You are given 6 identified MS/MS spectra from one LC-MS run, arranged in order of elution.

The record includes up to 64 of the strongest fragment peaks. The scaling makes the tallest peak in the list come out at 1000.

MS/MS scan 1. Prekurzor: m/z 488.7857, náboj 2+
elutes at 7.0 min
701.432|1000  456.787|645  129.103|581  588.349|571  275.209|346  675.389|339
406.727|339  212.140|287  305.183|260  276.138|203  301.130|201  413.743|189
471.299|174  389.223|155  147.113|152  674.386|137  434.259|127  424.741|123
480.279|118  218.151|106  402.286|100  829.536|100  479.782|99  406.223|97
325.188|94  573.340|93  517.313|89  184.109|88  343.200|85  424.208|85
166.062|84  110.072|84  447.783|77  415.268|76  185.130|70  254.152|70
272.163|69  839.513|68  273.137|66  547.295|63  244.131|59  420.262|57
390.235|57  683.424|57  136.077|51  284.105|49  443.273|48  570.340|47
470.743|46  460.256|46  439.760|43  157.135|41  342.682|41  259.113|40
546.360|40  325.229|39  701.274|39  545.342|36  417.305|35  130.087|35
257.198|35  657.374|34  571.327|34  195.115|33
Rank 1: M(+15.99)KLADRVK - almost certain
Elemental formula: C41H77N13O12S | Calculated mass: 975.5535 Da | Stretches of unproven order: R6-V7
Peak identities: 129.103 [y1-H2O], 130.087 [y1-NH3], 147.113 [y1], 212.140 [b2-CH4SO], 259.113 [b2-NH3], 276.138 [b2], 389.223 [b3], 402.286 [y3], 406.727 [b7-H2O++], 415.268 [y7++], 456.787 [precursor-CH4SO++], 460.256 [b4], 479.782 [precursor-H2O++], 480.279 [precursor-H2O++ iso1], 517.313 [y4], 570.340 [y5-H2O], 571.327 [y5-NH3], 588.349 [y5], 683.424 [y6-H2O], 701.432 [y6], 829.536 [y7]

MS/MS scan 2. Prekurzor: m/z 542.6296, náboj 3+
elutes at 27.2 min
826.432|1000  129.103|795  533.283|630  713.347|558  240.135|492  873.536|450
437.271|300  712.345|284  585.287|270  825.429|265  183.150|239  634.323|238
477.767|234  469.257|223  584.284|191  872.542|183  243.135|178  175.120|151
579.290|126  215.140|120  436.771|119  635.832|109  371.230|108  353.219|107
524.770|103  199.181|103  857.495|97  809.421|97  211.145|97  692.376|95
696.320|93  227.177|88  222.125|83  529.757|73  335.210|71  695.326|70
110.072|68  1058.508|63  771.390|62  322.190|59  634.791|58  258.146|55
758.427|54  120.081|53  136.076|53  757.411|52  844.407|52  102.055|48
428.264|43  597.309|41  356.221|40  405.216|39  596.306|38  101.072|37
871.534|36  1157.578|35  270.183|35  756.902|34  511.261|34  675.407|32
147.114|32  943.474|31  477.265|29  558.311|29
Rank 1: IELLVDATHPYAQR - almost certain
Elemental formula: C73H116N20O22 | Calculated mass: 1624.8573 Da | Stretches of unproven order: A7-T8, H9-Q13
Peak identities: 101.072 [immonium Q], 102.055 [immonium E], 110.072 [immonium H], 136.076 [immonium Y], 175.120 [y1], 215.140 [a2], 243.135 [b2], 356.221 [b3], 529.757 [y9++], 579.290 [y10++], 635.832 [y11++], 692.376 [y12++], 756.902 [y13++], 771.390 [y6], 943.474 [y8], 1058.508 [y9], 1157.578 [y10]

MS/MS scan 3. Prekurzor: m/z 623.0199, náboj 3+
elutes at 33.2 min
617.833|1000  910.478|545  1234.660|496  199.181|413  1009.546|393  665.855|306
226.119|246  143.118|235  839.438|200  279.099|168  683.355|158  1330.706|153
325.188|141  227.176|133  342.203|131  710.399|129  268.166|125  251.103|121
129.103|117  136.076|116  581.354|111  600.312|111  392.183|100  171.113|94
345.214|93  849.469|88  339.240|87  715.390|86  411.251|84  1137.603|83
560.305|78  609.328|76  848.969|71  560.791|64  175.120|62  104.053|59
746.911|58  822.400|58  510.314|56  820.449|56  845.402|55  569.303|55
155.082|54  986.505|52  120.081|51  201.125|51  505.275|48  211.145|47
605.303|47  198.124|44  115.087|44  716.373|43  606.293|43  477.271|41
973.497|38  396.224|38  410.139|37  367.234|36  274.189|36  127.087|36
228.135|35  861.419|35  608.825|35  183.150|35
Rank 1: AVGPLVPFLKEAGQDPTK - highly likely
Elemental formula: C86H139N21O25 | Calculated mass: 1866.0251 Da | Stretches of unproven order: A1-V2, P7-L9, E11-D15, P16-K18
Peak identities: 120.081 [immonium F], 129.103 [y1-H2O], 143.118 [a2], 171.113 [b2], 228.135 [b3], 325.188 [b4], 345.214 [y3], 665.855 [y12++], 715.390 [y13++], 845.402 [y8], 848.969 [y16++], 849.469 [y16++ iso1], 973.497 [y9], 1330.706 [y12]
Probable second peptide in the scan: LLDYMPQVAEEAVHVR, charge 3, m/z 623.99; its peaks: 175.120 [y1], 227.176 [b2], 274.189 [y2], 342.203 [b3], 510.314 [y4], 581.354 [y5], 710.399 [y6], 839.438 [y7], 861.419 [b7], 910.478 [y8], 1009.546 [y9], 1137.603 [y10], 1234.660 [y11]

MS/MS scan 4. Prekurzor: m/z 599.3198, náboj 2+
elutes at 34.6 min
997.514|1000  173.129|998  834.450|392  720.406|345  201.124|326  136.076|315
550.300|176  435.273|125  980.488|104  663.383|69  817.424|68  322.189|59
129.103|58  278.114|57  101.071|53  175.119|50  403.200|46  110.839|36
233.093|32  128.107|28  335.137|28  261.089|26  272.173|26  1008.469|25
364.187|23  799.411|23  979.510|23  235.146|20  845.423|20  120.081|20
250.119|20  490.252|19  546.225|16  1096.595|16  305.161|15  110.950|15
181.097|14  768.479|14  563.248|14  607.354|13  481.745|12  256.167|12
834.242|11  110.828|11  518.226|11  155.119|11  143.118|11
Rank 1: TVYNGLDIFR - almost certain
Elemental formula: C55H84N14O16 | Calculated mass: 1196.6190 Da | Stretches of unproven order: T1-V2
Peak identities: 120.081 [immonium F], 136.076 [immonium Y], 173.129 [a2], 175.119 [y1], 201.124 [b2], 250.119 [int YN-CO], 278.114 [int YN], 305.161 [y2-NH3], 322.189 [y2], 335.137 [int YNG], 364.187 [b3], 435.273 [y3], 490.252 [y8-H2O++], 518.226 [b5-NH3], 550.300 [y4], 663.383 [y5], 720.406 [y6], 817.424 [y7-NH3], 834.450 [y7], 979.510 [y8-H2O], 980.488 [y8-NH3], 997.514 [y8]

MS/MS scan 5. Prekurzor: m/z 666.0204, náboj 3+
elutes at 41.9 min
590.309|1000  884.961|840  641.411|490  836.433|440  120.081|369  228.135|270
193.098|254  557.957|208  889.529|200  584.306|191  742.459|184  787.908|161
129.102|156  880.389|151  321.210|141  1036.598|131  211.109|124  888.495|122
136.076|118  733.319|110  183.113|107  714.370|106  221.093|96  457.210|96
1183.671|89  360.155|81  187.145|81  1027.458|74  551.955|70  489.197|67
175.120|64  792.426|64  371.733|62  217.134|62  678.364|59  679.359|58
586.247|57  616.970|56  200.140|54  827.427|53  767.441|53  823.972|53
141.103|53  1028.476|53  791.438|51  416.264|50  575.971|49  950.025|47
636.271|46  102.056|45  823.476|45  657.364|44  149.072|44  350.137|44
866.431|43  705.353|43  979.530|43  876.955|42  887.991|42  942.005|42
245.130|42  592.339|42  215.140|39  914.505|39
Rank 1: INPPFDEFFFTPKQLR - almost certain
Elemental formula: C97H138N22O24 | Calculated mass: 1995.0254 Da | Stretches of unproven order: I1-N2, D6-E7, P12-K13, Q14-L15
Peak identities: 102.056 [immonium E], 120.081 [immonium F], 175.120 [y1], 200.140 [a2], 211.109 [b2-NH3], 217.134 [int PF-CO], 228.135 [b2], 245.130 [int PF], 321.210 [y5++], 360.155 [int PFD], 371.733 [y6++], 416.264 [y3], 457.210 [int PPFD], 489.197 [int PFDE], 557.957 [y13+++], 590.309 [y14+++], 592.339 [y9++], 636.271 [int PFDEF], 641.411 [y5], 714.370 [y11++], 733.319 [int PPFDEF], 742.459 [y6], 787.908 [y12++], 827.427 [y13-H2O++], 836.433 [y13++], 884.961 [y14++], 889.529 [y7], 1036.598 [y8], 1183.671 [y9]

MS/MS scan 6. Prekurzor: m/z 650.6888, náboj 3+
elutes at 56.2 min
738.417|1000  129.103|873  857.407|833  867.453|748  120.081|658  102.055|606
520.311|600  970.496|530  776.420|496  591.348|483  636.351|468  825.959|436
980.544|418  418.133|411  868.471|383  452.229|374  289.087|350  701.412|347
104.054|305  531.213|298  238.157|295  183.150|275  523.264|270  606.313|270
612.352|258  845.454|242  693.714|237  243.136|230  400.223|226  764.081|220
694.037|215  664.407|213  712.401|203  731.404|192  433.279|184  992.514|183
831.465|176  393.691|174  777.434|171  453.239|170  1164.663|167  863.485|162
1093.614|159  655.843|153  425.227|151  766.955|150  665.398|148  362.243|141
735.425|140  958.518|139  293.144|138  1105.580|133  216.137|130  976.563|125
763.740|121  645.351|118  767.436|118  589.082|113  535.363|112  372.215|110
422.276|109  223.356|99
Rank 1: TGLQAFNILEQVLAGGYR - highly likely
Elemental formula: C88H140N24O26 | Calculated mass: 1949.0371 Da | Stretches of unproven order: T1-Q4, A5-I8, G15-R18
Peak identities: 102.055 [immonium E], 120.081 [immonium F], 400.223 [b4], 452.229 [y4], 453.239 [b5-H2O], 523.264 [y5], 636.351 [y6], 731.404 [y13-H2O++], 735.425 [y7], 845.454 [b8], 863.485 [y8], 958.518 [b9], 992.514 [y9], 1105.580 [y10]

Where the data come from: The sample analysed here came from Desulfofundulus sp. TPOSR. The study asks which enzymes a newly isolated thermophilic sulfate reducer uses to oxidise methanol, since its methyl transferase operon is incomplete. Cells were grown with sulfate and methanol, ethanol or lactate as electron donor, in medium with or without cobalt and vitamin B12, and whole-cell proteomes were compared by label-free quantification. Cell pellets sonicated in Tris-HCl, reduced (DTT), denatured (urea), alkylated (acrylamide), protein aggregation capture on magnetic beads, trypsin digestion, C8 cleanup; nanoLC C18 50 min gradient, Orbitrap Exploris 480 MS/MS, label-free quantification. Experimental condition: strain: TPOSR (DSM 110707); genome: GCF_011393055.1; material: cells; treatment: lactate (20 mM) as electron donor; time: mid-exponential phase. Protease for the digest: trypsin. Tandem mass spectra were obtained on Orbitrap Exploris 480 by means of HCD fragmentation.